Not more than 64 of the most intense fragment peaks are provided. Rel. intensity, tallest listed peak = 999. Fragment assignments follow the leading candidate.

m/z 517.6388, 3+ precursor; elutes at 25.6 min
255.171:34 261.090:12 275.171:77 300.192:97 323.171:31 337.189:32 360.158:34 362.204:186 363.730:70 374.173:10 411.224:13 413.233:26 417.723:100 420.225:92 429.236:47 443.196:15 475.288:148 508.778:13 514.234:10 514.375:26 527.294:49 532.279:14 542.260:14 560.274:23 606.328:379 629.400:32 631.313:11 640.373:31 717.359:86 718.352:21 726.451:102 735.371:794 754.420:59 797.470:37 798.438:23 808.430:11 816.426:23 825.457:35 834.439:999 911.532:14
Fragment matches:
y4+: 514.375
y5+ +D: 629.400
y6+ +P: 726.451
y6++: 363.730
y8+ +NA: 911.532
b4+: 527.294
b5+ +L: 640.373
b6+ +N: 754.420
b7+ +A: 825.457
b7++: 413.233
b7-NH3+: 808.430
Likeliest peptide: RLQELNAPDIIIR
How sure: strong
Formula: C68H119N21O20
Mass error: +0.4 ppm
Matched intensity: 12%
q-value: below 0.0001
Precursor neutral mass: 1549.895 Da
Probably mixed in: SLVEMLSAGK (2+), giving y3+ 275.171, b3+ 300.192, y4+ 362.204, b4+ 429.236, y5+ 475.288, b5+ 560.274, y6+ 606.328, y7+ 735.371, y8+ 834.439

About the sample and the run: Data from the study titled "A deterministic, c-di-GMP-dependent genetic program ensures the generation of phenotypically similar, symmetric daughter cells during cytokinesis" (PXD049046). This sample is of Myxococcus xanthus origin. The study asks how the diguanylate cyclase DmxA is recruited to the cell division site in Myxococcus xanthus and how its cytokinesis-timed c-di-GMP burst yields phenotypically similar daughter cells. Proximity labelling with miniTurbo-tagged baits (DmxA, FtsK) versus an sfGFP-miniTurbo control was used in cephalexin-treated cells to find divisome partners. Sample details: material: cells; treatment: biotin 100 µM and cephalexin 35 µg/ml; time: 4 h; medium: 1% CTT liquid medium; extract: streptavidin enrichment of biotinylated proteins, on-bead tryptic digest. Cleavage enzyme: trypsin. The instrument in this experiment was Orbitrap Exploris 480; ions were fragmented by HCD.